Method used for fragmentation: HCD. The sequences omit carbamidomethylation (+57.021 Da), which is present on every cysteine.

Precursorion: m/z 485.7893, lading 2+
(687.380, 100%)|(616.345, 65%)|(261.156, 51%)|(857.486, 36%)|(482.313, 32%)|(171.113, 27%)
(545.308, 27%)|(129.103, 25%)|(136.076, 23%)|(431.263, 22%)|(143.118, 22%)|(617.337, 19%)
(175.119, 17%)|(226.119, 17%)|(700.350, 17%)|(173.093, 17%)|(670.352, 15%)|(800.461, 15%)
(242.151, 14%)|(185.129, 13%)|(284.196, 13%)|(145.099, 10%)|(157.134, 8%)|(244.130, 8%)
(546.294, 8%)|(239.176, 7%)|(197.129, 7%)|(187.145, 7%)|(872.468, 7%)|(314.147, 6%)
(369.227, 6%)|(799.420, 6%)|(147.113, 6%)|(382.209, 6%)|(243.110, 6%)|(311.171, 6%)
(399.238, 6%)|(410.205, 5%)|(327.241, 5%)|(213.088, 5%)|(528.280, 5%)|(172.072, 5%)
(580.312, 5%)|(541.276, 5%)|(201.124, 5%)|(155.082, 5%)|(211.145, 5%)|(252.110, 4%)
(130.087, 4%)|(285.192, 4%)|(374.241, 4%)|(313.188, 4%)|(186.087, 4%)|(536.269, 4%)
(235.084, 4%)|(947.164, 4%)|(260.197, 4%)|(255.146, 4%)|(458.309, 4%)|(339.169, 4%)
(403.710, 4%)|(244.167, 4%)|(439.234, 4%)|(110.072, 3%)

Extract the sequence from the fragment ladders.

Given a precursor m/z of 485.7893 and a charge of 2+, the neutral mass equals 969.564 Da.

Take water plus a proton (19.018) as the start and read the y series from the C-terminus:
y1 147.113: +128.095 = K
y2 261.156: +114.043 = N
y3 374.241: +113.085 = L/I
y4 431.263: +57.022 = G
y5 545.308: +114.045 = N
y6 616.345: +71.037 = A
y7 687.380: +71.035 = A
y8 800.461: +113.081 = L/I
y9 857.486: +57.025 = G
MH+ minus the last y ion: 113.09 = L/I

Take a proton (1.007) as the start and read the b series from the N-terminus:
b2 171.113: +170.106 = a mass that would fit A + V, or G + L/I
b3 284.196: +113.083 = L/I

The matched peptide reads LGIAANGINK and has a calculated mass of 969.561 Da. The ladders do not distinguish L from I.

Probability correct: 99%
What each peak is: y1 147.113 | y2 261.156 | y3 374.241 | y4 431.263 | y5 545.308 | y6 616.345 | y7 687.380 | y8 800.461 | y9 857.486 | b2 171.113 | b3 284.196 | y1-H2O 129.103 | y1-NH3 130.087 | y2-NH3 244.130 | y5-NH3 528.280 | y7-NH3 670.352 | b7-NH3 580.312 | a2 143.118 | int. IA-CO 157.134 | int. NG 172.072 | int. IA 185.129 | int. AN 186.087 | int. GIA 242.151 | int. ANG 243.110 | int. GIAA 313.188 | int. AANG 314.147